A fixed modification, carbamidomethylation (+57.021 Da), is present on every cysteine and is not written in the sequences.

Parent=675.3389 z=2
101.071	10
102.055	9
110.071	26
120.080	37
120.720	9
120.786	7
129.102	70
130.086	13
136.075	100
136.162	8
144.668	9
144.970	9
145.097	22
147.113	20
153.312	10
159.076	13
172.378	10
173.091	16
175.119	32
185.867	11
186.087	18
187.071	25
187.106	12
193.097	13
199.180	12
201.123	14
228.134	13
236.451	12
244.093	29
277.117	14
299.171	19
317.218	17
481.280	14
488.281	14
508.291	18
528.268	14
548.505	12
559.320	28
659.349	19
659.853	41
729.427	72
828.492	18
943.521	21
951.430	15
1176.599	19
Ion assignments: y1 at 147.113, y3 at 317.218, y5 at 488.281, y6 at 559.320, y8 at 729.427, y9 at 828.492, y10 at 943.521, b2 at 187.071, b3 at 244.093, y1-H2O at 129.102, y1-NH3 at 130.086, y2-NH3 at 187.106, a2 at 159.076, NI internal at 228.134, GLAG internal at 299.171, imm Y at 136.075
Best candidate: DAGYDVGLAGNIGK
P(correct): 0.99
Alternative assignments: none found
Mods: none | Chemical formula: C58H92N16O21 | Calculated monoisotopic mass: 1348.6623 Da | Mass error: +0.7 ppm | Matched intensity: 51% | Bond coverage: 9 of 13 | From protein: UDP-N-acetylmuramoylalanine--D-glutamate ligase (murD, A0A1P8JI15) | Residues: 126-139 | Residues the ladder does not order: D1-A2, G7-L8, G10-N11, I12-G13

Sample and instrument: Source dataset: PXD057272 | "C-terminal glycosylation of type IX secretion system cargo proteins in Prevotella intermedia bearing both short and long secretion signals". Origin (species): Prevotella intermedia ATCC 25611 = DSM 20706. Conditions of this sample: strain: ATCC 25611; medium: brain-heart infusion and tryptic soy broth with hemin, vitamin K and cysteine; time: 24 h growth. Peptides were generated by digestion with trypsin. Mass spectrometer: Orbitrap Fusion Lumos.